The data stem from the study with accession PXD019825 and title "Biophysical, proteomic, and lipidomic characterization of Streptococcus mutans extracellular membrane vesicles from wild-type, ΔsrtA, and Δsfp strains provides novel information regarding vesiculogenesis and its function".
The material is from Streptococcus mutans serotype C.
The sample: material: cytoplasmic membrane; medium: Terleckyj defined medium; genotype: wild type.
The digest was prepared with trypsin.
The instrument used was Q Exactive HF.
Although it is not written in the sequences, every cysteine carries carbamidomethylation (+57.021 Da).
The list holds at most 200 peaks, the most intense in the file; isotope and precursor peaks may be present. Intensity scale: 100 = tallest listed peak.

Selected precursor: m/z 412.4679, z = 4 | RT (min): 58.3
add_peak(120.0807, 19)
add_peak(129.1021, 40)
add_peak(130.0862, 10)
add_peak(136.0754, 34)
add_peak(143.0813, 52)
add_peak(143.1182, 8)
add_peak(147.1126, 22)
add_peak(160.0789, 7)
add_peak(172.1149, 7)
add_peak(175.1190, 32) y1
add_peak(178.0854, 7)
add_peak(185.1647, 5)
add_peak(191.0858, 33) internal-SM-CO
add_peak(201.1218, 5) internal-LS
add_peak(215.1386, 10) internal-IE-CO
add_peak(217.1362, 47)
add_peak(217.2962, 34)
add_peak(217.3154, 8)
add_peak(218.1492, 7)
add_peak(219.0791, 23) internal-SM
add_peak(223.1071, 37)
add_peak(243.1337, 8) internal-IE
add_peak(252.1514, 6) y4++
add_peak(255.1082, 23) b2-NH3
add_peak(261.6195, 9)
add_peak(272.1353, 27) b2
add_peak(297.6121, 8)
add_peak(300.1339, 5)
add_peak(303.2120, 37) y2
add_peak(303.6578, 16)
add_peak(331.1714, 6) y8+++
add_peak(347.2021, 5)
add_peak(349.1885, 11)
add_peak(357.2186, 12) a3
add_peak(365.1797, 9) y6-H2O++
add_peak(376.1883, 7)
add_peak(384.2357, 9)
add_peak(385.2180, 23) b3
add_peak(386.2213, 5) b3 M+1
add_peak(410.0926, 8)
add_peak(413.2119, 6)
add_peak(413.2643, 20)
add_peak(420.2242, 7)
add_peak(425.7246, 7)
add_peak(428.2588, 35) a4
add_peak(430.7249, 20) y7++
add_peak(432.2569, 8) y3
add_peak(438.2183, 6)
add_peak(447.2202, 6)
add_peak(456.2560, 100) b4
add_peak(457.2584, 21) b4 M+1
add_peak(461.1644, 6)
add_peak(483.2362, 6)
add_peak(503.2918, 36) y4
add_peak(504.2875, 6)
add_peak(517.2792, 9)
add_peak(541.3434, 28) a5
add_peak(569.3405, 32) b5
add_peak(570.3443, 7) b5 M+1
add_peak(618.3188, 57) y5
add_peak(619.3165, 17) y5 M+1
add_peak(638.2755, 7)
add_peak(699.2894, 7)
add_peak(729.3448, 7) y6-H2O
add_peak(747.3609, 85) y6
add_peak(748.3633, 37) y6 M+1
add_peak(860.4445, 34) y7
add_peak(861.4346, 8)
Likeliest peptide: DRIALSMIEDAEKR
Assignment confidence: very strong
Precursor mass error: -2.0 ppm; Intensity explained: 60%; Cleavages seen: 12 of 13; Order not fixed by the main ion series: D1-R2